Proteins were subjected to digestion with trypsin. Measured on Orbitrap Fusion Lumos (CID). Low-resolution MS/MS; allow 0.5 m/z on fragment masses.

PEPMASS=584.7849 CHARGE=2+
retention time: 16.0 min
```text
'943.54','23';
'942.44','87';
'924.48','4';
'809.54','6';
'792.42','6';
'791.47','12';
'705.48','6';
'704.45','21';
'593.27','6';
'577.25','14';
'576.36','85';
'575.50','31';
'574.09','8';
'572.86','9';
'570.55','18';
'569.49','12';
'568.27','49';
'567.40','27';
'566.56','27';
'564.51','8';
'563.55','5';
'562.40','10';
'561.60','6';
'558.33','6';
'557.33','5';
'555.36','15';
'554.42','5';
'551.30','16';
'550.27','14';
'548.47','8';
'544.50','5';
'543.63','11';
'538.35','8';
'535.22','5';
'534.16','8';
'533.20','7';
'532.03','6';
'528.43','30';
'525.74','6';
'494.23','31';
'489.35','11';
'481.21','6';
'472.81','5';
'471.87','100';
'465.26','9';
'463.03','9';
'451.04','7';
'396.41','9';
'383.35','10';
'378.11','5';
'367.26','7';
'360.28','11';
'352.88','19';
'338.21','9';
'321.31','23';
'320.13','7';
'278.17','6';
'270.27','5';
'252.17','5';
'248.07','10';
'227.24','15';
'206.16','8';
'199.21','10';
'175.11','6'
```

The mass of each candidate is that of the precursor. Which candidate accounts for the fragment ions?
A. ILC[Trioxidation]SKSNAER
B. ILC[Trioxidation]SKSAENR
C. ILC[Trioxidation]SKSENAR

ILC[Trioxidation]SKSENAR, choice C.

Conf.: 90%
Peak labels: 471.87 = y(8)(2+), 942.44 = y(8), 576.36 = y(5), 528.43 = y(9)(2+), 943.54 = y(8) isotope, 704.45 = y(6), 352.88 = y(6)(2+), 227.24 = b(2), 577.25 = y(5) isotope, 791.47 = y(7) or b(7)-18, 489.35 = y(4), 360.28 = y(3), 199.21 = a(2), 396.41 = y(7)(2+) or b(7)-18(2+), 465.26 = b(4), 558.33 = y(5)-18, 705.48 = y(6) isotope, 809.54 = b(7), 175.11 = y(1), 593.27 = b(5), 378.11 = b(3), 924.48 = y(8)-18